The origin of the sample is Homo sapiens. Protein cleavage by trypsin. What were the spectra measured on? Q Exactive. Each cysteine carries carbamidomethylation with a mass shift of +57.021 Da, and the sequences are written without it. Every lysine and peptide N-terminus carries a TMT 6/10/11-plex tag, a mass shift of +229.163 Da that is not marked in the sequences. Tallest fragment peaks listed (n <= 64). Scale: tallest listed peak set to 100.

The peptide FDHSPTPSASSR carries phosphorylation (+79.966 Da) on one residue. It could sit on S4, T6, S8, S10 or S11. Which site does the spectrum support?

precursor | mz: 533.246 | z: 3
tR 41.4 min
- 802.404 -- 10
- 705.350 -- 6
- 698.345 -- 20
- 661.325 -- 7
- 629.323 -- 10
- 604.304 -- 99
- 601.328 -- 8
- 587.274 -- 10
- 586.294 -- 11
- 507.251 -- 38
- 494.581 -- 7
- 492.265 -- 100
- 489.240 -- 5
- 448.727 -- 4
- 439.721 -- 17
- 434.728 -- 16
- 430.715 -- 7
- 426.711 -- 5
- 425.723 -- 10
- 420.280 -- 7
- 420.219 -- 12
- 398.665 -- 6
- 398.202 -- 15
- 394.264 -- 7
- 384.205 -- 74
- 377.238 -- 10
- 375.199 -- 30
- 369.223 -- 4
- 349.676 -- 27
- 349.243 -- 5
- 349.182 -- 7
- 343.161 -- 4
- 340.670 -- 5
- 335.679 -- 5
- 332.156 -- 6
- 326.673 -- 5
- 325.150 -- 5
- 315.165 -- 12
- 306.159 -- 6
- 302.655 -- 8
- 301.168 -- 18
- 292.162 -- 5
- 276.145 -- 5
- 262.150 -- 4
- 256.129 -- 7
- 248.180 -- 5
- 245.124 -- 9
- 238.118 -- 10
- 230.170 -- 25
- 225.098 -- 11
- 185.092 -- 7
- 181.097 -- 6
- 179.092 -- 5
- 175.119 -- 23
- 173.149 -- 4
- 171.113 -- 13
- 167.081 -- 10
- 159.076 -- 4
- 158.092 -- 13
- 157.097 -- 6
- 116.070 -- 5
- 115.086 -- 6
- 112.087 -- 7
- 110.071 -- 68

S4 is the modified position, so the peptide reads FDHS[Phospho]PTPSASSR. The assignment to S4 agrees with b4²⁺ at 398.665, y7 at 705.350 and y8 at 802.404, while the assignment to T6 does not. Take y5 at 507.251, y6 at 604.304 and y8 at 802.404: this evidence fits S4 and not S8. Putting the modification on S4 matches y4 at 420.219, y5 at 507.251 and y6 at 604.304; putting it on S10 does not.

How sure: very high
Interpreted peaks:
| m/z | ion |
|---|---|
| 492.265 | b2 |
| 604.304 | y6 |
| 110.071 | imm(H) |
| 507.251 | y5 |
| 349.676 | b4-H3PO4²⁺ |
| 230.170 | tag ion |
| 175.119 | y1 |
| 698.345 | b4-H3PO4 |
| 398.202 | b5-H3PO4²⁺ |
| 158.092 | y1-NH3 |
| 315.165 | b3²⁺ |
| 420.219 | y4 |
| 586.294 | y6-H2O |
| 377.238 | b1 |
| 587.274 | y6-NH3 |
| 167.081 | internal PS-H2O |
| 802.404 | y8 |
| 629.323 | b3 |
| 238.118 | internal PSA-H2O |
| 245.124 | y2-NH3 |
| 601.328 | a3 |
| 302.655 | y6²⁺ |
| 112.087 | imm(R-NH3) |
| 185.092 | internal PS |
| 256.129 | internal PSA |
| 349.182 | y3 |
| 705.350 | y7 |
| 157.097 | internal PS-CO |
| 398.665 | b4²⁺ |
| 306.159 | b3-H2O²⁺ |
| 332.156 | y3-NH3 |
| 489.240 | y5-H2O |
| 349.243 | a1 |
| 262.150 | y2 |
| 159.076 | internal SA |
| 343.161 | internal PSAS |
| 448.727 | b6-H3PO4²⁺ |